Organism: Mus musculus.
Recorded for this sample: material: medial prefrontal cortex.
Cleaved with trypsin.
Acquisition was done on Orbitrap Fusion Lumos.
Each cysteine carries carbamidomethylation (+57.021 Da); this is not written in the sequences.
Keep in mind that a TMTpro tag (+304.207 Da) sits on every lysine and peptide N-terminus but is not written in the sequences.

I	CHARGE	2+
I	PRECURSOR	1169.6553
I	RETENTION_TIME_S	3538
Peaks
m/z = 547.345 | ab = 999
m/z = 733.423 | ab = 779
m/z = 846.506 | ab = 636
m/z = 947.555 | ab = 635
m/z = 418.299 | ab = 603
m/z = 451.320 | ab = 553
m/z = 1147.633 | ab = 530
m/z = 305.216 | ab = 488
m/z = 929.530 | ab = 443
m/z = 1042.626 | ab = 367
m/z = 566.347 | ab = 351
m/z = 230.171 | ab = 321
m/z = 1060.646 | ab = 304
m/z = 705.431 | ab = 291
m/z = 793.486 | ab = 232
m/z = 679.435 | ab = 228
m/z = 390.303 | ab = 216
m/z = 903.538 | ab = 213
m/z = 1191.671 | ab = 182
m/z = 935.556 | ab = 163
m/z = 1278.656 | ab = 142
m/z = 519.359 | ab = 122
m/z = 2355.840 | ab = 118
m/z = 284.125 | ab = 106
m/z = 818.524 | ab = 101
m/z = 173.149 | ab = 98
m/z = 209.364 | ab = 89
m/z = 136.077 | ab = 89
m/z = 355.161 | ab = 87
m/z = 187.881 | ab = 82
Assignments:
y1 +K	451.32
y2 +D	566.35
y3 +L	679.44
y4 +N	793.49
y6 +AA	935.56
y8 +PD	1147.63
y9 +M	1278.66
b1 +L	418.30
b2 +E	547.35
b3 +W	733.42
b4 +L	846.51
b5 +T	947.56
b6 +L	1060.65
b7 +M	1191.67
b5-H2O	929.53
b6-H2O	1042.63
a1	390.30
a3	705.43
int PDA	284.13
int PDAA	355.16
intact tag	305.22
Peptide: LEWLTLMPDAANLDK
Probability correct: 99%
Modified residues: only the fixed ones
Calculated mass: 2337.2899 Da
Precursor error: +2.6 ppm
Explained intensity: 87%
Backbone bonds with an ion: 12 of 14
From protein: Extended synaptotagmin-2 (Esyt2, Q3TZZ7)
Measured neutral mass: 2337.296 Da
Order not fixed by the main ion series: P8-D9